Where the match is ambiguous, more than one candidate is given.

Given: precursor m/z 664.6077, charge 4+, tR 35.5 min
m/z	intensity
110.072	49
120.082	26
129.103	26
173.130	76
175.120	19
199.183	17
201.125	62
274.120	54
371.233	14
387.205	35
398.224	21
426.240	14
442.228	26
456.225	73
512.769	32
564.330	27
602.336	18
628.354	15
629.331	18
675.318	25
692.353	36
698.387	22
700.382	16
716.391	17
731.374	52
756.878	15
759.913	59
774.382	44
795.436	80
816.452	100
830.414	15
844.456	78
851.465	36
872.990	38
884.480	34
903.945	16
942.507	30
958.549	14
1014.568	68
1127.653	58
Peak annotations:
ion	m/z
y(1)	175.120
y(13)++	716.391
y(14)++	759.913
y(15)++	816.452
y(16)++	872.990
b(5)	675.318
b(6)	774.382
b(7)++	456.225
b(8)++	512.769
b(19)+++	700.382
int. IISG	371.233
Imm-H	110.072
Imm-F	120.082
Best hit: ERYPEVHIISGLSNVSFGLPERR (90%)
Elemental formula: C118H187N35O35
Calculated monoisotopic mass: 2654.3929 Da
Precursor error: +3.3 ppm
Intensity explained: 35%
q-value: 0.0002
Probable second peptide in the scan: SWIFPPEPSLR (2+), giving b(2) 274.120, b(3) 387.205, y(6) 698.387, y(7) 795.436, y(8) 942.507

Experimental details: organism=Acididesulfobacillus acetoxydans. Sample conditions: strain: DSM 29876; material: cells; medium: anoxic basal medium with glycerol and yeast extract; time: mid-exponential phase; treatment: nitrate as electron acceptor (20 mM nitrate). Proteins were digested with trypsin. Setup: Orbitrap Exploris 480, HCD.